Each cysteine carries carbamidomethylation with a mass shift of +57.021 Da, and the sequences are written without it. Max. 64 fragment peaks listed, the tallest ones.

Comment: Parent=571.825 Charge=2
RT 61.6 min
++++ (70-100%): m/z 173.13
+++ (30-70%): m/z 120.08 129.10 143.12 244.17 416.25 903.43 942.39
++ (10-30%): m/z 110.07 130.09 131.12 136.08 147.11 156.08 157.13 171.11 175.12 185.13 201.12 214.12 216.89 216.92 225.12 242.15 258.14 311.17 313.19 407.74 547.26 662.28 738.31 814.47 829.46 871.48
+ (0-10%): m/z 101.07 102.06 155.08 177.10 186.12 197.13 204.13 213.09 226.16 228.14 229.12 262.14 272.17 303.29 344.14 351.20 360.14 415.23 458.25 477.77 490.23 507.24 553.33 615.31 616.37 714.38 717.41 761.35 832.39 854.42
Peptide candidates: {"GLTGPTTVPATK": "99%"}
Monoisotopic mass: 1141.6343 Da
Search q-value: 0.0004
Protein: Protein bassoon (BSN, Q9UPA5)
Species: Homo sapiens
Order not shown by the fragments: G1-L2, T7-V8, P9-T11
Annotation: {"147.11": "y_1", "416.25": "y_4", "616.37": "y_6", "717.41": "y_7", "814.47": "y_8", "407.74": "y_8++", "871.48": "y_9", "171.11": "b_2", "129.10": "y_1-H2O", "130.09": "y_1-NH3", "477.77": "y_10-H2O++", "311.17": "b_4-H2O", "143.12": "a_2", "244.17": "a_3"}

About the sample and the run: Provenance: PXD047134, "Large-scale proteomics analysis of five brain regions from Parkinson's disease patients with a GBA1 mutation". Source species: Homo sapiens. Conditions of this sample: material: brain tissue; clinical group: control. The proteins had been digested by trypsin. Recorded with HCD fragmentation (instrument: Q Exactive HF).